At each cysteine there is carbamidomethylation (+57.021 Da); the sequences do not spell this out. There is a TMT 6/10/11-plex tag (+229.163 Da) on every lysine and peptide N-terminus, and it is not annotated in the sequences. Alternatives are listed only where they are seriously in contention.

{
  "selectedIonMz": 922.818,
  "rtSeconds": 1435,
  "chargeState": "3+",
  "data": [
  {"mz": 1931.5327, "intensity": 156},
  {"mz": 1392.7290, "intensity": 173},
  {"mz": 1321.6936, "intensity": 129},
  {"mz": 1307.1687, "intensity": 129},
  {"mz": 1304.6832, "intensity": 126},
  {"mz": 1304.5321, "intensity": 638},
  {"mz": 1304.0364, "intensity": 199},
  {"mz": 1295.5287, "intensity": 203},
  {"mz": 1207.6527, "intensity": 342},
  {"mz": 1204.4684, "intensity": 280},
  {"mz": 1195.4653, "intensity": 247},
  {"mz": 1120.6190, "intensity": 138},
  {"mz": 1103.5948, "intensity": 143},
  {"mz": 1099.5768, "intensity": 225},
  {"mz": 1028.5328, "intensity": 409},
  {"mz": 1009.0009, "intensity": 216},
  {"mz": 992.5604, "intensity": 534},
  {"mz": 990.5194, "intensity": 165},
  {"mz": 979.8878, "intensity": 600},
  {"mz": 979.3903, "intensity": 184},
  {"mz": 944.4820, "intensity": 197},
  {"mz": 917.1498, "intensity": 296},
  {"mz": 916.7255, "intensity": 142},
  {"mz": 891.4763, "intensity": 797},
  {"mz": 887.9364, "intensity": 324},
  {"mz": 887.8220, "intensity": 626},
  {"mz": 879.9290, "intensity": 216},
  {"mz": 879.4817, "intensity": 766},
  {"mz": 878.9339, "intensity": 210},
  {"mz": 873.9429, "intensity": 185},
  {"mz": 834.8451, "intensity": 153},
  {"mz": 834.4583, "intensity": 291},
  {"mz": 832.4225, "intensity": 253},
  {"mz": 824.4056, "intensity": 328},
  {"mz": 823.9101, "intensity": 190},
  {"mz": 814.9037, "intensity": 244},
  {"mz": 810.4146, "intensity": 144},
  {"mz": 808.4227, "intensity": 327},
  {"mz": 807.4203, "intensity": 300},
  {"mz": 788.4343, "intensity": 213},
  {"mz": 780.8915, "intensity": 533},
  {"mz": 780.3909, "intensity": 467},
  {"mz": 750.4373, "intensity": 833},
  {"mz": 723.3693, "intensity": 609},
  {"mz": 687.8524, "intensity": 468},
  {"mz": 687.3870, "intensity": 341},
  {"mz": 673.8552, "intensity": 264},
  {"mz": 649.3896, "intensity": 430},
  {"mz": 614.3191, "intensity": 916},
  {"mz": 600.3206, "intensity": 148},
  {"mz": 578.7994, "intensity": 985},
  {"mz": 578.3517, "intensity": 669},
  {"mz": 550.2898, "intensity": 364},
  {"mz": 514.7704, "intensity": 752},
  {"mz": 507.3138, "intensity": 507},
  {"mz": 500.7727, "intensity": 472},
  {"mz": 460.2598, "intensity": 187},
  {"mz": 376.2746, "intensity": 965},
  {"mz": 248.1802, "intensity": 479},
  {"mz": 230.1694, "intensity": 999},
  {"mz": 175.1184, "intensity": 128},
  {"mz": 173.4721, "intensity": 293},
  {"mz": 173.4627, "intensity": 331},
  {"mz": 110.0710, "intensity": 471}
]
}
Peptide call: TEVQFGHAGAFANSQLETAAMK 0.90
Mods: only the fixed ones
Molecular formula: C116[13C]8H194N30[15N]2O37S
Monoisotopic mass: 2765.4212 Da
Cleavages seen: 19 of 21
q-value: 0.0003
Protein: ATP citrate synthase (CTHT_0015950, G0S246)
Species: Chaetomium thermophilum
Observed mass: 2765.432 Da
Explained peaks:
110.0710 imm(H)
230.1694 whole tag
376.2746 y1
460.2598 b2
507.3138 y2
514.7704 b7 2+
550.2898 b8 2+
578.3517 y3
578.7994 b9 2+
614.3191 b10 2+
649.3896 y4
687.3870 b4
687.8524 b11 2+
723.3693 b12 2+
750.4373 y5
780.3909 b13 2+
780.8915 b13 2+ iso1
814.9037 b14-H2O 2+
823.9101 b14 2+
824.4056 b14 2+ iso1
834.4583 b5
878.9339 b15-H2O 2+
879.4817 y6
887.9364 b15 2+
891.4763 b6
944.4820 b16 2+
992.5604 y7
1009.0009 b17 2+
1028.5328 b7
1099.5768 b8
1103.5948 y8-NH3
1120.6190 y8
1207.6527 y9
1321.6936 y10
1392.7290 y11

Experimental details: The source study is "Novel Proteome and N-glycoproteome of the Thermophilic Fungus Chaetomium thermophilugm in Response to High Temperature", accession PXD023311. The biological source of the sample is Thermochaetoides thermophila. Recorded for this sample: strain: CGMCC 3.17990; material: mycelium; medium: CCM medium; time: 3 days growth; temperature: 30, 50 and 55 °C mixed in one TMT set; fraction: 7. The digestion used trypsin. Instrument used: Q Exactive Plus. Fragmentation used: HCD.